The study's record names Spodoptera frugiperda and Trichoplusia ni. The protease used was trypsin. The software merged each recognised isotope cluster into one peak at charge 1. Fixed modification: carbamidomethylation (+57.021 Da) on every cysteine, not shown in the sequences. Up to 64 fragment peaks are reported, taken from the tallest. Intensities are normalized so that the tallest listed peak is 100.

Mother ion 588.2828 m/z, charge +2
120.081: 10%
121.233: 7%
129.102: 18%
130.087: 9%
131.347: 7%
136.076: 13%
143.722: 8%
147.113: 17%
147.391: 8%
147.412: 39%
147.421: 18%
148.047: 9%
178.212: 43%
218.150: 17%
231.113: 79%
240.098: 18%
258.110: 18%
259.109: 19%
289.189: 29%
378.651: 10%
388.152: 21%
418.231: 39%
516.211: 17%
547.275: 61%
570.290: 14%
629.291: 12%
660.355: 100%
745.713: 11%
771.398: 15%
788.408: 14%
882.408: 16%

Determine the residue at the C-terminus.
K, lysine.

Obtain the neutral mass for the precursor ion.
The expression (m/z − 1.00728) × 2 evaluates to 1174.551 Da.

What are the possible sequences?
(pyro)-QFEQLEEAAK
Assignment confidence: 99%

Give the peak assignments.
  147.113 y1
  218.150 y2
  289.189 y3
  418.231 y4
  547.275 y5
  660.355 y6
  788.408 y7
  259.109 b2
  388.152 b3
  516.211 b4
  629.291 b5
  129.102 y1-H2O
  130.087 y1-NH3
  771.398 y7-NH3
  231.113 a2
  240.098 internal EQ-H2O
  258.110 internal EQ
  120.081 Imm-F

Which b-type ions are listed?
b2, b3, b4 and b5.

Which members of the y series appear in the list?
y1, y2, y3, y4, y5, y6 and y7.